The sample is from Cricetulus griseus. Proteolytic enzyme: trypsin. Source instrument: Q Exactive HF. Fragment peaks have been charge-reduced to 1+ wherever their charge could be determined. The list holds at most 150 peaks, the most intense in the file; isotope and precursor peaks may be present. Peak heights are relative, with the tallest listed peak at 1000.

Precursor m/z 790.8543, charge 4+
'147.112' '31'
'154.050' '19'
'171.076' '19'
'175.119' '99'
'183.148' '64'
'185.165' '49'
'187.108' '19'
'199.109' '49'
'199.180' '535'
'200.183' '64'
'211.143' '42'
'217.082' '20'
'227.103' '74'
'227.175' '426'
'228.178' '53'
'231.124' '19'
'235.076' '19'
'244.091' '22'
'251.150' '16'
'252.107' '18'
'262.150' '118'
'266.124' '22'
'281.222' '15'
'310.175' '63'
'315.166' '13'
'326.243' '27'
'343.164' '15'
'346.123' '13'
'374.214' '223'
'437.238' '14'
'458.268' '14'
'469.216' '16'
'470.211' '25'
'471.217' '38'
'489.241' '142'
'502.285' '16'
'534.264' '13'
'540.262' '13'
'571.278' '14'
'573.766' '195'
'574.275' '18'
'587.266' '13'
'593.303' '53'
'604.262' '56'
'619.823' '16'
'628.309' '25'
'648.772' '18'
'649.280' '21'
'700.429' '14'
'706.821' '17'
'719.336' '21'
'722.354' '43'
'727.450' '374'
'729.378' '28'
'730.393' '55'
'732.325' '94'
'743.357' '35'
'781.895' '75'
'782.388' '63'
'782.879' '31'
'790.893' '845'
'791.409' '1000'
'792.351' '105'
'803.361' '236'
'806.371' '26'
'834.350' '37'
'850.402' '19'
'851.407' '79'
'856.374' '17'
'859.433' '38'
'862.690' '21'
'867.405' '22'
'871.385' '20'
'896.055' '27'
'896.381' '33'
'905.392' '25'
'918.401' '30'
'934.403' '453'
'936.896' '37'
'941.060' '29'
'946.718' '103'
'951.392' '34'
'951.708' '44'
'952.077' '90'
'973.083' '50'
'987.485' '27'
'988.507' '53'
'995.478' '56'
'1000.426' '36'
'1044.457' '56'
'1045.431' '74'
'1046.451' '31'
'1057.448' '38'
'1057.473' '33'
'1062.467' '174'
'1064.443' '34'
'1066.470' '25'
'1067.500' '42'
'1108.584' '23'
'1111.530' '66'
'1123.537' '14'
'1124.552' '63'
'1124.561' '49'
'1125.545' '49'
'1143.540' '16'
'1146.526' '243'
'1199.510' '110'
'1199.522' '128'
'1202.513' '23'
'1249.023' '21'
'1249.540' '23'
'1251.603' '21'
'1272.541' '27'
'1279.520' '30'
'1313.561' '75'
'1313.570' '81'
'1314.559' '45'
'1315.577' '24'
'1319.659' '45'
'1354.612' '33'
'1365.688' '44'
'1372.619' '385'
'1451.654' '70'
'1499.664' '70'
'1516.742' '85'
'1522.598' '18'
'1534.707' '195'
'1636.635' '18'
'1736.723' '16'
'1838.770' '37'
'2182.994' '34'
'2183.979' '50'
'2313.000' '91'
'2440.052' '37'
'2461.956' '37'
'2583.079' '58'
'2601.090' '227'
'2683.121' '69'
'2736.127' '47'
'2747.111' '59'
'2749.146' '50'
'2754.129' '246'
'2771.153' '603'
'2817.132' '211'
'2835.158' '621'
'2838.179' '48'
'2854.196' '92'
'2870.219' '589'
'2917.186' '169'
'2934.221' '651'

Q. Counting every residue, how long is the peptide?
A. 27 residues.

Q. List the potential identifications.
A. LLVSM(+15.99)C(+57.02)QGNRDENQSVNHQMAQDDAQR, probability 99%

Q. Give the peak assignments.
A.
m/z 2934.221: y(25)
m/z 2835.158: y(24)
m/z 2771.153: y(24)-CH4SO
m/z 2870.219: y(25)-CH4SO
m/z 199.180: a(2)
m/z 934.403: y(8)
m/z 227.175: b(2)
m/z 803.361: y(7)
m/z 2601.090: y(22)
m/z 374.214: y(3)
m/z 2817.132: y(24)-H2O
m/z 1062.467: y(9)
m/z 2917.186: y(25)-NH3
m/z 489.241: y(4)
m/z 1199.522: y(10)
m/z 175.119: y(1)
m/z 732.325: y(6)
m/z 2313.000: y(20)
m/z 1313.561: y(11)
m/z 1045.431: y(9)-NH3
m/z 1499.664: y(13)
m/z 200.183: a(2) isotope
m/z 2583.079: y(22)-H2O
m/z 1044.457: y(9)-H2O
m/z 604.262: y(5)
m/z 228.178: b(2) isotope
m/z 1314.559: y(11) isotope
m/z 326.243: b(3)
m/z 244.091: int(EN)
m/z 266.124: int(HQ)
m/z 871.385: y(15)^2+
m/z 235.076: int(SM(+15.99))
m/z 187.108: int(VS)
m/z 252.107: int(NH)
m/z 648.772: y(11)-NH3^2+
m/z 706.821: y(12)^2+
m/z 315.166: int(QSV)

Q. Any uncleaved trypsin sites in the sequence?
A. Total missed: 1 (after R10).

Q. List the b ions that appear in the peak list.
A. b2 and b3.

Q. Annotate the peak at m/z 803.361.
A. The ion observed at m/z 803.361 is y(7). It represents the last 7 residues (AQDDAQR), charge 1+.

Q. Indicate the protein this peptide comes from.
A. Annexin (Anxa7, A0A8C2M2V3), residues 297 to 323.